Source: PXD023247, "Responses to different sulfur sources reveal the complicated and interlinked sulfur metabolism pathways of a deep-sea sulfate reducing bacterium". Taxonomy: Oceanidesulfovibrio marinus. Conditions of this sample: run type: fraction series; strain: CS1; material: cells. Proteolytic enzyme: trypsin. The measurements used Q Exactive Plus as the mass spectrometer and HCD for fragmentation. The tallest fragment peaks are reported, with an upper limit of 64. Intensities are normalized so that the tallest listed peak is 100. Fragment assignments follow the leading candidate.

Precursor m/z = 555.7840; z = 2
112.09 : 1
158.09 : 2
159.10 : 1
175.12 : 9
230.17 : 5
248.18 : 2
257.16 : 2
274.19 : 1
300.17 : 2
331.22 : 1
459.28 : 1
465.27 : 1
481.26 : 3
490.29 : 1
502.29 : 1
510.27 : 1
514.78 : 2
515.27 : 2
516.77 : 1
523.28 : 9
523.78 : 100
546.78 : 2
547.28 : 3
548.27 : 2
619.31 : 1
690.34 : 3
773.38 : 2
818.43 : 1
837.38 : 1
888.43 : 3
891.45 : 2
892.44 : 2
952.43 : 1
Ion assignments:
175.12	y1 +R
274.19	y2 +V
331.22	b1 +(+229.16)-T
459.28	b2 +Q
619.31	b3 +C(+57.02)
690.34	b4 +A
837.38	b5 +M(+15.99)
158.09	y1-NH3
257.16	y2-NH3
773.38	b5-CH4SO
523.78	precursor-CH4SO 2+
546.78	precursor-H2O 2+
112.09	imm(R-NH3)
230.17	intact tag
Proposed peptide: (+229.16)-TQC(+57.02)AM(+15.99)VR
Match probability: 99%
Other possibilities: none
PTMs: a TMT 6/10/11-plex tag on the N-terminus, carbamidomethylation on C3 and oxidation on M5; Share of listed intensity explained: 76%; Bonds covered: 6 of 6; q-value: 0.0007; Residues whose order the peaks leave open: none